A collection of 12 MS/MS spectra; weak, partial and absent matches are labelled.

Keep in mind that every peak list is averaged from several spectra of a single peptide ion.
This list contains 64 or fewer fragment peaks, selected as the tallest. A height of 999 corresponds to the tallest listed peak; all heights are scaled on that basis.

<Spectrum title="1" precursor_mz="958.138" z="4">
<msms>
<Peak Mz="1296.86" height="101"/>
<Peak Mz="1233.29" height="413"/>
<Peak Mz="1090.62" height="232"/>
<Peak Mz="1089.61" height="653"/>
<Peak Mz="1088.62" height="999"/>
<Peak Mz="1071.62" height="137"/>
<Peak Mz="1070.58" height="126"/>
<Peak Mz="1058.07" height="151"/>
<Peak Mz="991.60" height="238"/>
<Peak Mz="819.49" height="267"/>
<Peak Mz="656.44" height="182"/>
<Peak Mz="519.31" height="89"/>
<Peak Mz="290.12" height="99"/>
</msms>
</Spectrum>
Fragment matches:
ion	m/z
y9	1088.62
y9 13C	1089.61
y6	819.49
y8	991.60
y5	656.44
y9-NH3	1071.62
y9-H2O	1070.58
b5	519.31
Putative IDs:
1. SAC[Carbamidomethyl]EAFGTAEHC[Carbamidomethyl]C[Carbamidomethyl]HGEHGNPDAC[Carbamidomethyl]WPTAYSQFFK: toss-up

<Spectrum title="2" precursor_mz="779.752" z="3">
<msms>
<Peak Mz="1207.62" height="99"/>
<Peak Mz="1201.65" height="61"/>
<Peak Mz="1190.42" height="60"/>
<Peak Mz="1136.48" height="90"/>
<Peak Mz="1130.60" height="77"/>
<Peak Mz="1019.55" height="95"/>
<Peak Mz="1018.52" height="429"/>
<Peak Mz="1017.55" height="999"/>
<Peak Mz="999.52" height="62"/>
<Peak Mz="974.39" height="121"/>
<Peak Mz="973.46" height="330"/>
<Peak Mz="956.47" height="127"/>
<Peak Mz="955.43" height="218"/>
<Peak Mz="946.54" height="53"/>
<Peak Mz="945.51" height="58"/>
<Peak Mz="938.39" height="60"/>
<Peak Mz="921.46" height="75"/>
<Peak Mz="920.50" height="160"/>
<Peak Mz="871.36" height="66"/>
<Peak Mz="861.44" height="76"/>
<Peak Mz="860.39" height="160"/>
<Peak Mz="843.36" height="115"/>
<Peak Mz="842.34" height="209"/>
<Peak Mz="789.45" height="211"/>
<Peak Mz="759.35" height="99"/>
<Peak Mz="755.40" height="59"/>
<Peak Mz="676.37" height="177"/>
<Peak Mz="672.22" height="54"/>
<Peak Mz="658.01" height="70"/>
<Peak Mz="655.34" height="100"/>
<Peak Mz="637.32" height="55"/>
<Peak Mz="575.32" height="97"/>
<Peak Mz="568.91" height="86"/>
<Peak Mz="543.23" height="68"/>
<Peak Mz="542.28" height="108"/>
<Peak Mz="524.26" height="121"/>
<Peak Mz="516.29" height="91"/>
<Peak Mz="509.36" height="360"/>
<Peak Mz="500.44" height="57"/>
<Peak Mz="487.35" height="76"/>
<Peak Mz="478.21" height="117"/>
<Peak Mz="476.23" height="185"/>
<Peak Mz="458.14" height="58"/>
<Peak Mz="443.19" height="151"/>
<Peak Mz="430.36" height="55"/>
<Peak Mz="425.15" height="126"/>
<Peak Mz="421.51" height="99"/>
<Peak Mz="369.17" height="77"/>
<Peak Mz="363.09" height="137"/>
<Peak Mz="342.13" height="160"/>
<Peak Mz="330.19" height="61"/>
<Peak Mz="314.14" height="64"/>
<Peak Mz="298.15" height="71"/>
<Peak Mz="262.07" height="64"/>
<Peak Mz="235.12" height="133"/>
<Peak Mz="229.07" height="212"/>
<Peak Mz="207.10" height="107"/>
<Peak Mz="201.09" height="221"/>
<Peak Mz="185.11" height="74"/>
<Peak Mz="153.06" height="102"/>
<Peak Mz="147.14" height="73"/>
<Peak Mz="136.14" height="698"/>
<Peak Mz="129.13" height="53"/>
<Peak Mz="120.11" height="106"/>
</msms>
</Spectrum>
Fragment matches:
ion	m/z
y9	1017.55
Imm-Y	136.14
y9 13C	1018.52
y9(2+)	509.36
b9	973.46
b9-H2O	955.43
y7	789.45
b8-H2O	842.34
y4	476.23
y6	676.37
y8	920.50
b8	860.39
y3	363.09
b9 13C	974.39
Imm-F	120.11
b7	759.35
b11	1207.62
y5	575.32
b5	516.29
b10	1136.48
b10(2+)	568.91
y10	1130.60
b4	369.17
b8 13C	861.44
y8 13C	921.46
b2	185.11
y1	147.14
b3	298.15
y2	262.07
y9-H2O	999.52
y11	1201.65
a9	945.51
y1-H2O	129.13
Putative IDs:
1. SPLAFNETIYALPMLTVLTDK: near certain
PTMs: none; Bond coverage: 18 of 20

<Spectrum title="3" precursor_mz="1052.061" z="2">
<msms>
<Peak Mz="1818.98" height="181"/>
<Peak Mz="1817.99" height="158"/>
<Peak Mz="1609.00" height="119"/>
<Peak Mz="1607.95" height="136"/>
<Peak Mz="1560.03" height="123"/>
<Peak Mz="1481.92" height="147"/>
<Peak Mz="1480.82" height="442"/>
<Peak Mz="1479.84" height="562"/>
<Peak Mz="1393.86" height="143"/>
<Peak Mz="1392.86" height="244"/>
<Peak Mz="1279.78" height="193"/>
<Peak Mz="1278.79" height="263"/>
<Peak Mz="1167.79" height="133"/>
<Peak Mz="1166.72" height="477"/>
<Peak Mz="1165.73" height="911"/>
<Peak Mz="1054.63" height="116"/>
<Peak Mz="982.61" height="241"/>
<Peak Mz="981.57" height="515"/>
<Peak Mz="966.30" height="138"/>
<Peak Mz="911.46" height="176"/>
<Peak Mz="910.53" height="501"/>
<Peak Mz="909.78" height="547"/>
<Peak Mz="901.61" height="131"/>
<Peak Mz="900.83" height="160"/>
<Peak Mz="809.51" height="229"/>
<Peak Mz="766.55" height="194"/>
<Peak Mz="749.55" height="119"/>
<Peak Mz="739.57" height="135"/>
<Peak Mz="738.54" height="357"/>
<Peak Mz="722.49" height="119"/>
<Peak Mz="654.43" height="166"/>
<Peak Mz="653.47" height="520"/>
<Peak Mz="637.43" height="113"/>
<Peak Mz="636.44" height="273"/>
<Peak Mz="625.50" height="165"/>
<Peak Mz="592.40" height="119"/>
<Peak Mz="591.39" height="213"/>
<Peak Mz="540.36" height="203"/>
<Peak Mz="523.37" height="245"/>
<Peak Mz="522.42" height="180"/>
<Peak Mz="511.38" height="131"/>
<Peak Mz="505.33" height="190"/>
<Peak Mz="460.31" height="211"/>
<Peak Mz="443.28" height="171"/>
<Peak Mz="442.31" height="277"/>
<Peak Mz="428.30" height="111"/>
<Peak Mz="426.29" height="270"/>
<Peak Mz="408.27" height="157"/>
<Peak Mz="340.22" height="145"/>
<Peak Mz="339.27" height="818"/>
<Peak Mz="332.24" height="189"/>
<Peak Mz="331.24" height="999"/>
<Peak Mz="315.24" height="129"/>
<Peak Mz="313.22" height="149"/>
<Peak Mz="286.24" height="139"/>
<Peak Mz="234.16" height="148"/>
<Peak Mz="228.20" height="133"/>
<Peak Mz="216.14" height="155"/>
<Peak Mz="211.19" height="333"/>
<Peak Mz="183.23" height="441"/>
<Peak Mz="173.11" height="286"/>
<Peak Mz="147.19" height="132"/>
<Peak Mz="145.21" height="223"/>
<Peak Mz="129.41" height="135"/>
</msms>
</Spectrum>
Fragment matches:
ion	m/z
y3	331.24
y11	1165.73
y14	1479.84
y17(2+)	909.78
y9	981.57
y8	910.53
y11 13C	1166.72
y14 13C	1480.82
y6	738.54
b2	173.11
y4-H2O	442.31
y12	1278.79
y13	1392.86
y9 13C	982.61
y7	809.51
a2	145.21
y5	591.39
y4	460.31
y12 13C	1279.78
y17 13C	1818.98
y8 13C	911.46
y17	1817.99
y2-H2O	216.14
y3-H2O	313.22
y2	234.16
y13 13C	1393.86
b3	286.24
y18(2+)	966.30
y15	1607.95
y6 13C	739.57
y1	147.19
y15 13C	1609.00
Putative IDs:
1. TAIPLQSNLIAATAFMEPSK: near certain
PTMs: none; Bond coverage: 16 of 19

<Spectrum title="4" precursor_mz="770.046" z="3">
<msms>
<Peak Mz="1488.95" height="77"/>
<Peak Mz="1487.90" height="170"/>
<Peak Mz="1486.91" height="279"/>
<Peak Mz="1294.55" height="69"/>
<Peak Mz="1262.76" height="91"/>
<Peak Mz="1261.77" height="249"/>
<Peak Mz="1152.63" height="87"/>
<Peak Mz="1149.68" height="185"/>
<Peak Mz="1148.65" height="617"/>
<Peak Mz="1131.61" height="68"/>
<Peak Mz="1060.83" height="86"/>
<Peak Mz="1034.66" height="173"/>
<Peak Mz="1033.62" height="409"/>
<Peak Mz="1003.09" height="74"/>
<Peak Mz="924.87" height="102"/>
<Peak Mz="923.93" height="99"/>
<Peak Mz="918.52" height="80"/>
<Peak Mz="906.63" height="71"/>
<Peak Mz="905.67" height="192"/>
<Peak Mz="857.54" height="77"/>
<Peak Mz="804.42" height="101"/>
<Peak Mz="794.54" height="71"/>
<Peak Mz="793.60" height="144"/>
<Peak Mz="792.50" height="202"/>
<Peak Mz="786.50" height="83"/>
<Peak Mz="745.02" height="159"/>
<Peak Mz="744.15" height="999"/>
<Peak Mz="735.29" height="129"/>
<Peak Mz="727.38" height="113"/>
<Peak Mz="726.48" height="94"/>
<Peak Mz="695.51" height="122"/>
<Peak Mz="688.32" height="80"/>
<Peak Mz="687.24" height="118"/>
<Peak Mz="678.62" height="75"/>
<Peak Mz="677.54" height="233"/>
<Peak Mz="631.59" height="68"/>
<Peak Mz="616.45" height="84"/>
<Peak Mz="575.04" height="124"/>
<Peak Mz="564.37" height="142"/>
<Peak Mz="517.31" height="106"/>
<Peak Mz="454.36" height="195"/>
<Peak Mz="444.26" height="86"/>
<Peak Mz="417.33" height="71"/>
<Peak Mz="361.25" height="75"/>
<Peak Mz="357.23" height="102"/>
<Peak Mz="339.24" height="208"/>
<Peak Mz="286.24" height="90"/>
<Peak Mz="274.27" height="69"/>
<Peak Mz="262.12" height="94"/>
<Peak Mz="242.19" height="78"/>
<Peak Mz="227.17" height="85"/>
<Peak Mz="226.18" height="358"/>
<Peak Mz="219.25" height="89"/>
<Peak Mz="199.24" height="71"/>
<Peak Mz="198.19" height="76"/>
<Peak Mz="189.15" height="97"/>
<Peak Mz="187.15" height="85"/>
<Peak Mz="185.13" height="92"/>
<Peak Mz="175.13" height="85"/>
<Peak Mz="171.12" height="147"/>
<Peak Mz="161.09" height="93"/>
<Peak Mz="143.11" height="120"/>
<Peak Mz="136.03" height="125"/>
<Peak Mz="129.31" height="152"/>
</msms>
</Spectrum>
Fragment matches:
ion	m/z
y13(2+)	744.15
y10	1148.65
y9	1033.62
y13	1486.91
y11	1261.77
y5	677.54
y5(2+)	339.24
y6	792.50
y7	905.67
y10 13C	1149.68
y9 13C	1034.66
y13 13C	1487.90
b2-H2O	171.12
y4	564.37
y10(2+)	575.04
y12(2+)	695.51
y9(2+)	517.31
b8-H2O	804.42
y16(2+)	923.93
b2	189.15
a2	161.09
y11 13C	1262.76
y2-NH3 or b3-H2O	286.24
y19(2+)	1060.83
b5-H2O	444.26
y16(3+)	616.45
b4	361.25
y5 13C	678.62
y18(2+)	1003.09
y7 13C	906.63
y3	417.33
y10-NH3	1131.61
y11(2+)	631.59
Putative IDs:
1. STDGTTC[Carbamidomethyl]VPQIN[Deamidated]GAIDIFNRK: near certain
PTMs: carbamidomethylation on C7 and deamidation on N12; Bond coverage: 14 of 20

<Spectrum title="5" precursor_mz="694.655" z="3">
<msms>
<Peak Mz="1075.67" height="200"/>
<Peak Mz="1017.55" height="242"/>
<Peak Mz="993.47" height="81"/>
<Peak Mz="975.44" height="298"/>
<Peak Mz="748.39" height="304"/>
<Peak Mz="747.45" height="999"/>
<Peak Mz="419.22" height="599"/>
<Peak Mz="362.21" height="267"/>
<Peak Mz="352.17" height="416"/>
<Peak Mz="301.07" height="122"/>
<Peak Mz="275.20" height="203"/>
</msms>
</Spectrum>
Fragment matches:
ion	m/z
y8	747.45
y5	419.22
y8 13C	748.39
y4	362.21
y3	275.20
y12	1075.67
Putative IDs:
1. SAPQGS[Phospho]PGASSGSLATNIGSGAK: long shot
2. S[Phospho]APQGSPGASSGSLATNIGSGAK: long shot
These differ only in where the modification sits.

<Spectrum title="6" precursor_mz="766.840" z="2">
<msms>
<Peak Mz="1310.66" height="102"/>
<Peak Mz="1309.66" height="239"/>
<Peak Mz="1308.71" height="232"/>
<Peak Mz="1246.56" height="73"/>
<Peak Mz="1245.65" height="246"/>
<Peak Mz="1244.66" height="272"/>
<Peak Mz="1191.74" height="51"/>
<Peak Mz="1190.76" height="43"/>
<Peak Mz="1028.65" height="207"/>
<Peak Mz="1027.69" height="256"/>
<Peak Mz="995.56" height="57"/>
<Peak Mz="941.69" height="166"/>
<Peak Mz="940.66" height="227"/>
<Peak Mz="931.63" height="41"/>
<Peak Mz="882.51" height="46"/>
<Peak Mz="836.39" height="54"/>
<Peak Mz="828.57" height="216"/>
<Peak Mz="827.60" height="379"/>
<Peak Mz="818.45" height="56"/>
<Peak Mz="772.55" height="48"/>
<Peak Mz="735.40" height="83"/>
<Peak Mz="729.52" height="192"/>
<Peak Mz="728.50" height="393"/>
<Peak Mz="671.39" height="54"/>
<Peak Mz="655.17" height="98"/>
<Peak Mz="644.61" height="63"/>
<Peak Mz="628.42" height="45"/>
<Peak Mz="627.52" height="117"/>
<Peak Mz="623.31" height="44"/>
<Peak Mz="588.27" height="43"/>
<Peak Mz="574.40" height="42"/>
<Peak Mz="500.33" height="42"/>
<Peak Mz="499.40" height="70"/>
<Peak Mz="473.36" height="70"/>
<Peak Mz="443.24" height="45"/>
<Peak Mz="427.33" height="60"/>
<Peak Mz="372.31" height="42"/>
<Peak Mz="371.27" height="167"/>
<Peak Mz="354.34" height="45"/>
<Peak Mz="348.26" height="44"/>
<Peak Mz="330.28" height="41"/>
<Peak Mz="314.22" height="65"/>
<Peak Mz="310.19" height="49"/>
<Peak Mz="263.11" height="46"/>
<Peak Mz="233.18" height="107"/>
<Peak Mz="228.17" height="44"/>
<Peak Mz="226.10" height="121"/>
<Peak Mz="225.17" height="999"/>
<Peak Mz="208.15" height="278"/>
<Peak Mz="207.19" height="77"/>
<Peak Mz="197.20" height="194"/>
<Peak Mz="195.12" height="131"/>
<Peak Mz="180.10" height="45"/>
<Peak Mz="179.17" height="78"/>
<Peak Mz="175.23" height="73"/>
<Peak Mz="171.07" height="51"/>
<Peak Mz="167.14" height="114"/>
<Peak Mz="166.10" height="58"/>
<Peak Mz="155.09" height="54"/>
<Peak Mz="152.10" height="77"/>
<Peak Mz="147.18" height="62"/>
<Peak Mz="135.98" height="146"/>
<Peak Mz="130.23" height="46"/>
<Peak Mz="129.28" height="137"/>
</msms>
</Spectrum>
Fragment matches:
ion	m/z
b2	225.17
y10 13C	1309.66
y10	1308.71
a2	197.20
Imm-Y	135.98
y1-H2O	129.28
y10(2+)	655.17
y5	735.40
b2-H2O	207.19
y3	473.36
y1	147.18
y7	995.56
y2	310.19
y6	882.51
a6	623.31
y4	588.27
Putative IDs:
1. SHPTDLFM[Oxidation]DYYK: near certain
PTMs: oxidation on M8; Bond coverage: 8 of 11

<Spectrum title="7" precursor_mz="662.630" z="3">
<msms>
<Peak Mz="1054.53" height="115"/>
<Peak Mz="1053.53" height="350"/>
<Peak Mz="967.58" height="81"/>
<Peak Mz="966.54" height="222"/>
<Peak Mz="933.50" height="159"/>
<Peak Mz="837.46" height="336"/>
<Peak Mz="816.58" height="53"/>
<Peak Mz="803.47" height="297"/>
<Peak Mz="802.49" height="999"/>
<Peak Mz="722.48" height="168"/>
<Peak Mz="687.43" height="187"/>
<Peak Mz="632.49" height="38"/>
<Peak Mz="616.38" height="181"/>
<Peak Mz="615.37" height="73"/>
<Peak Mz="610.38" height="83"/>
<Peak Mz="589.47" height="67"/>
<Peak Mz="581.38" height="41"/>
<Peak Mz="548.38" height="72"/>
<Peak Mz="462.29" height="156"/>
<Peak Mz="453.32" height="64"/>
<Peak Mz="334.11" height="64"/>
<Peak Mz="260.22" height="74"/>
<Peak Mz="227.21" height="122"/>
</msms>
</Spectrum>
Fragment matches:
ion	m/z
b8	802.49
y9	1053.53
y7	837.46
b8 13C	803.47
y8	966.54
b7	687.43
b6	616.38
y6	722.48
b9	933.50
y4	462.29
y9 13C	1054.53
y8 13C	967.58
Putative IDs:
1. TRADATADMSEDLFEGEK: very likely
PTMs: none; Bond coverage: 8 of 17

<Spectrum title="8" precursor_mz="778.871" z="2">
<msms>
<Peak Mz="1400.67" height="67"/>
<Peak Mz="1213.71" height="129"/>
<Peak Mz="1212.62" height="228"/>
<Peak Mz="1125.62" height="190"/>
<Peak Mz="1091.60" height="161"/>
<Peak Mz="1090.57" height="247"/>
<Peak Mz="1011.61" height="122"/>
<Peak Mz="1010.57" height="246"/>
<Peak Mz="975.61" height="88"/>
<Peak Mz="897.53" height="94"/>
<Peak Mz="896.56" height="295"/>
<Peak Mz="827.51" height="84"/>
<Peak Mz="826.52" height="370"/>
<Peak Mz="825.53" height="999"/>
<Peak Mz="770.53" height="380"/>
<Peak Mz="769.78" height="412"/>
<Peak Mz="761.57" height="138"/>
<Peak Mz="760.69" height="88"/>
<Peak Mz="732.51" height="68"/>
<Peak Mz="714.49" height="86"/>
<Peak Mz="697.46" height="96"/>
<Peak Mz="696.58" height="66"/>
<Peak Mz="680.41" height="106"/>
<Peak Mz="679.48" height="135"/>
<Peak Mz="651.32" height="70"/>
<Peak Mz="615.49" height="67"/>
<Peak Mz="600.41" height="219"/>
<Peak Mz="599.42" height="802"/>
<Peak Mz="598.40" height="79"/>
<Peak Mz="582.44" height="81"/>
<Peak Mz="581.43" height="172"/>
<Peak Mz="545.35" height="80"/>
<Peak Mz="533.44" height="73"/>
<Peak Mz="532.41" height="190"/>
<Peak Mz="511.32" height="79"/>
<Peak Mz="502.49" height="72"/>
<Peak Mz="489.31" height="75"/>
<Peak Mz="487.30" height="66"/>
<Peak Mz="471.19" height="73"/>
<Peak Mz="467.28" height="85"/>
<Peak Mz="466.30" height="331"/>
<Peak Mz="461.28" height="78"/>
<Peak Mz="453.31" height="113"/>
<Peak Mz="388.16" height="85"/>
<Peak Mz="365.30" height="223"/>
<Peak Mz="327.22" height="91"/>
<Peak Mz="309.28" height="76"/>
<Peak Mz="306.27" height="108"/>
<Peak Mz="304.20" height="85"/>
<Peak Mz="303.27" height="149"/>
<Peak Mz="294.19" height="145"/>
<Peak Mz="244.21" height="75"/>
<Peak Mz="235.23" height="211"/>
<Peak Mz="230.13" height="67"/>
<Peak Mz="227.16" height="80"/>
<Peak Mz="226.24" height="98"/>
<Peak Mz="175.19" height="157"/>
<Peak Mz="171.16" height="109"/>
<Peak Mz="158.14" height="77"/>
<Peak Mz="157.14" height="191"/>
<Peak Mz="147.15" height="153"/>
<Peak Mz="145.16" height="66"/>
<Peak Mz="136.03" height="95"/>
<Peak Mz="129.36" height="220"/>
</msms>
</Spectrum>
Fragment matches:
ion	m/z
y7	825.53
y5	599.42
parent-H2O(2+)	769.78
y7 13C	826.52
y8	896.56
y9	1010.57
y11	1212.62
y3	365.30
y5 13C	600.41
b2	157.14
y10	1125.62
y5-H2O	581.43
y1	147.15
y2	294.19
y11 13C	1213.71
y9 13C	1011.61
b3-H2O	226.24
y8 13C	897.53
b4-H2O	327.22
y5-H2O 13C	582.44
b3	244.21
y4	502.49
b8	732.51
y13	1400.67
Putative IDs:
1. VGSTSDNAPEPHAFK: near certain
PTMs: none; Bond coverage: 12 of 14

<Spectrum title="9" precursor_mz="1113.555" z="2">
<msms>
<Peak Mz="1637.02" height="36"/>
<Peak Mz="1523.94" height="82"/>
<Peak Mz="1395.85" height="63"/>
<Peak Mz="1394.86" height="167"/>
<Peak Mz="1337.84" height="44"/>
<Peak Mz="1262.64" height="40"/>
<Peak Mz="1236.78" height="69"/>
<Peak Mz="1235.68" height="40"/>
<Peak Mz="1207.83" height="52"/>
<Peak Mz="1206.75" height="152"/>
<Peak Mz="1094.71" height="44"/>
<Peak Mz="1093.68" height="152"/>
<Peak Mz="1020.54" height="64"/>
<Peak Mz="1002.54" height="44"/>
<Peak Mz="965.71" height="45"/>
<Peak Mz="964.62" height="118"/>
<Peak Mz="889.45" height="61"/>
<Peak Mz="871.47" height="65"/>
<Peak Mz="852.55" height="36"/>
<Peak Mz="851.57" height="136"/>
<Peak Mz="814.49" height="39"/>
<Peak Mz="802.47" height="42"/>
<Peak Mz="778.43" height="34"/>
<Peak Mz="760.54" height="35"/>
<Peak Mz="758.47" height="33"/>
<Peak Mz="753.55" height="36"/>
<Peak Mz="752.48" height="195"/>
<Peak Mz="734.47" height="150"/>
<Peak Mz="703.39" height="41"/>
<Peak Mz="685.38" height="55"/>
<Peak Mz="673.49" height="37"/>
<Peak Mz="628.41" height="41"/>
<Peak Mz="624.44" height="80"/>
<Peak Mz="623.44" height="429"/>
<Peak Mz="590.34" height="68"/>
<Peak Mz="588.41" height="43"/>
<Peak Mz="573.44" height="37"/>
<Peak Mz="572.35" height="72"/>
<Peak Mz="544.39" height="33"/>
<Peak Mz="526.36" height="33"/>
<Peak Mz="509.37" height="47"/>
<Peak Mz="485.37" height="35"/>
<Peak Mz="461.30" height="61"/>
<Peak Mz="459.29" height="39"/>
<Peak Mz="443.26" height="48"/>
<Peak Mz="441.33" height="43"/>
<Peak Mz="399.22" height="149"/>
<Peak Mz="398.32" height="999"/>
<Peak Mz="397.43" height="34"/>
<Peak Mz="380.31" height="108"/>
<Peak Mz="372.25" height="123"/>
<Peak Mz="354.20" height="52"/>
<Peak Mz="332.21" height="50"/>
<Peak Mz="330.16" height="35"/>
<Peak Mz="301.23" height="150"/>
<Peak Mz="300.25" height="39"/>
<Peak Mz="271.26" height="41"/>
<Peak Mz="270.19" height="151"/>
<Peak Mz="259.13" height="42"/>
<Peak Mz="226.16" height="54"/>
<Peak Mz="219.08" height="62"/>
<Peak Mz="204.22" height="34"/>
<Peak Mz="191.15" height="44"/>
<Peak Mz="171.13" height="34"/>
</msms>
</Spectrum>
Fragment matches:
ion	m/z
y4	398.32
y6	623.44
y7	752.48
y13	1394.86
y11	1206.75
y10	1093.68
y7-H2O	734.47
y3	301.23
y4 13C	399.22
y8	851.57
y9	964.62
y4-H2O	380.31
y14	1523.94
y6 13C	624.44
b5-H2O	572.35
b5	590.34
b8-H2O	871.47
b9	1020.54
y13 13C	1395.85
b2	219.08
b4	461.30
b8	889.45
b6-H2O	685.38
y11 13C	1207.83
b3	332.21
b4-H2O	443.26
y5-NH3	509.37
y9 13C	965.71
b9-H2O	1002.54
y12	1337.84
a2	191.15
y10 13C	1094.71
b6	703.39
b11	1262.64
b7-H2O	814.49
y15	1637.02
y7 13C	753.55
y8 13C	852.55
y2	204.22
y5	526.36
Putative IDs:
1. SMLEELEGMLEIVEPQPPGK: near certain
PTMs: none; Bond coverage: 17 of 19

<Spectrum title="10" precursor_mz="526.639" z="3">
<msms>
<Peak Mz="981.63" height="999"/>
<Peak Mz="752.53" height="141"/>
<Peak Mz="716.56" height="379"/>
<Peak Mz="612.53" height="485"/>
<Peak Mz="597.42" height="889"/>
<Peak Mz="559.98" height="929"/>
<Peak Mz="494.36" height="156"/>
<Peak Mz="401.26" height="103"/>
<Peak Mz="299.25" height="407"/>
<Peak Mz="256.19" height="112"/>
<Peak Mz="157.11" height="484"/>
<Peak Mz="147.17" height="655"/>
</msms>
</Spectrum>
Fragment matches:
ion	m/z
b8	981.63
b9(2+)	559.98
y5	597.42
y1	147.17
y5(2+)	299.25
b12(2+)	716.56
b4-NH3	494.36
b4(2+)	256.19
Putative IDs:
1. RIQLEVELHALEK: very likely
PTMs: none; Bond coverage: 4 of 12

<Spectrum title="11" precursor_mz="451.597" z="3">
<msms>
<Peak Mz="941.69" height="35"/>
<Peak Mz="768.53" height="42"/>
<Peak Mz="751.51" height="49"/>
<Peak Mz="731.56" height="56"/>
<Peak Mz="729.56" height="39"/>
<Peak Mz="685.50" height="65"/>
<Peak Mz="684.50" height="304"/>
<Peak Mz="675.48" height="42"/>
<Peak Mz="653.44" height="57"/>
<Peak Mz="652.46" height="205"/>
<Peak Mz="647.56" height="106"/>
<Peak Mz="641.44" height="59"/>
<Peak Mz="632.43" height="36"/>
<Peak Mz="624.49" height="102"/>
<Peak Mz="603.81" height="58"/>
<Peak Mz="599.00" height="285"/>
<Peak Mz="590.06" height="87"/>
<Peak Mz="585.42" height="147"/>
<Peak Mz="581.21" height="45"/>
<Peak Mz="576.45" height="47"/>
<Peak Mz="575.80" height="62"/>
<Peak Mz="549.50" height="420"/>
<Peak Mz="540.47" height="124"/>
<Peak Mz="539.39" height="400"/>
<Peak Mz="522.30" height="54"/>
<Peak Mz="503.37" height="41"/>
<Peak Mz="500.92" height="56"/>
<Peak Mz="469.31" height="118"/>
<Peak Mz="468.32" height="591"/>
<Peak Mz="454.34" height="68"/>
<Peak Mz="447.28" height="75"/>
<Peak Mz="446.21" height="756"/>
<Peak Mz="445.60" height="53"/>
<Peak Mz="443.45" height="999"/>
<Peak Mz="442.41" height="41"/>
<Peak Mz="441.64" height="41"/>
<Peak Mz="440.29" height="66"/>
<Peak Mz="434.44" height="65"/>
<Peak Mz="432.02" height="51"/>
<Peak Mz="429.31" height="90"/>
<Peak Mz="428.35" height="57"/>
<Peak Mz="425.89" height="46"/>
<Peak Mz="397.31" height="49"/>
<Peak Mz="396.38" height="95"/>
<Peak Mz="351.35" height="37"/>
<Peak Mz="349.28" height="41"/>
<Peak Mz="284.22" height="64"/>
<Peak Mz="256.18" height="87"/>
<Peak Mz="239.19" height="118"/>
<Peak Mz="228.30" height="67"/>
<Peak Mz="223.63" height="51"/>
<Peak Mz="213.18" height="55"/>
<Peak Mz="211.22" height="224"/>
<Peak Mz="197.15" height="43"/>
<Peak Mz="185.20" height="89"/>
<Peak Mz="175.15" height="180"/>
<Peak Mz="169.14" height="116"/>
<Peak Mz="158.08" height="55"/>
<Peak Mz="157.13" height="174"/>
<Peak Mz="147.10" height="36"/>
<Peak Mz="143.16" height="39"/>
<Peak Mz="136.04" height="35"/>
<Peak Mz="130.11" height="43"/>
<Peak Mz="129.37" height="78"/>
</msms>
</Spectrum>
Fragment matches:
ion	m/z
y8(2+)	443.45
y4	446.21
b4	468.32
y10(2+)	549.50
b5	539.39
y11(2+)	599.00
b6	652.46
y1	175.15
y1-H2O	157.13
y5-NH3	585.42
b5 13C	540.47
b4 13C	469.31
b2-NH3	239.19
y4-NH3	429.31
b11(2+) or y11-H2O(2+)	590.06
b2	256.18
y4 13C	447.28
b8(2+)	454.34
a2	228.30
y4-H2O	428.35
b6 13C	653.44
y9(2+)	500.92
b5-NH3	522.30
y4(2+)	223.63
b7	751.51
y3	349.28
y6(2+)	351.35
Putative IDs:
1. RVPDAIVRPSSR: near certain
PTMs: none; Bond coverage: 10 of 11

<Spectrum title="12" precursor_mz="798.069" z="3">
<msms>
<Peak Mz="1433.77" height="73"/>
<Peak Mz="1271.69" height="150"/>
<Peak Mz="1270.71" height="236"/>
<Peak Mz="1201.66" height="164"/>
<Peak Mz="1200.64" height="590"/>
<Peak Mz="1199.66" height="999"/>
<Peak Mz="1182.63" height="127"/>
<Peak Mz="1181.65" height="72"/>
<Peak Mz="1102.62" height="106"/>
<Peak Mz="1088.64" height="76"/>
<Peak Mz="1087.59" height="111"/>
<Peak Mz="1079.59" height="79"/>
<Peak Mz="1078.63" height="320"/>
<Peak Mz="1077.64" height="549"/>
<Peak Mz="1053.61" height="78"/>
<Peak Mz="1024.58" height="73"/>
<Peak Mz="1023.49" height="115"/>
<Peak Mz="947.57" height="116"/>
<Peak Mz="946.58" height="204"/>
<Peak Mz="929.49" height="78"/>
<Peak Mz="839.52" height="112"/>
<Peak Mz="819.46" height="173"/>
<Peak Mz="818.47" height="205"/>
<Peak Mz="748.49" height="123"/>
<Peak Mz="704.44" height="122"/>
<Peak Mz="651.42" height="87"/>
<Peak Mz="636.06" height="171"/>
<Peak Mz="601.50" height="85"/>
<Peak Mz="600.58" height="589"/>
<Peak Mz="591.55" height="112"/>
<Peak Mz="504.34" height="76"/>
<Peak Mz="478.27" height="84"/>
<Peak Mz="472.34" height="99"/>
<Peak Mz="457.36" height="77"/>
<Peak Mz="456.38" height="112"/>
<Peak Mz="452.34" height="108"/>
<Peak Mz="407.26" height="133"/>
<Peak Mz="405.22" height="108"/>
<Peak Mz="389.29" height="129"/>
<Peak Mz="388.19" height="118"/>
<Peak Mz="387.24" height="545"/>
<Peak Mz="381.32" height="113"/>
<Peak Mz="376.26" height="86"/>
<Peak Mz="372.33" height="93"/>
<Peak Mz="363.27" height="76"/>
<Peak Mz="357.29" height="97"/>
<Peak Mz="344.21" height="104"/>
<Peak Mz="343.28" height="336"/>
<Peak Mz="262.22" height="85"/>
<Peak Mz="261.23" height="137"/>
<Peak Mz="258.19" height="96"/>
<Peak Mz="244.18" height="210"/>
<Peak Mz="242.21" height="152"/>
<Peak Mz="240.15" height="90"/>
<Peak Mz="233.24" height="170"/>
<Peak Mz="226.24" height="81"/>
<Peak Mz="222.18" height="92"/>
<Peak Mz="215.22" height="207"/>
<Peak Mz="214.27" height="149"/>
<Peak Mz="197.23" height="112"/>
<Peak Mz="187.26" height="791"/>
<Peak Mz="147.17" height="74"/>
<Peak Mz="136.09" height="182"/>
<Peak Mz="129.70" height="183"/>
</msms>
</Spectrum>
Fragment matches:
ion	m/z
y11	1199.66
a2	187.26
y11 13C	1200.64
y11(2+)	600.58
b3	343.28
y12	1270.71
b2	215.22
y7	818.47
y8	946.58
Imm-Y	136.09
y12(2+)	636.06
y12 13C	1271.69
y11-NH3	1182.63
y6	704.44
y8 13C	947.57
y3	381.32
b4	456.38
b2-H2O	197.23
y11-H2O(2+) or y16-H2O(3+)	591.55
y4	452.34
y10	1102.62
y8-NH3	929.49
y3-H2O	363.27
y1	147.17
y13	1433.77
y11-H2O	1181.65
Putative IDs:
1. TIQLFLDQYAPGVQNHDASFK: near certain
PTMs: none; Bond coverage: 13 of 20

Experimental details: Material from Zea mays was analysed. The data were collected using HCD fragmentation. MS2 resolution: low (0.5 m/z tolerance).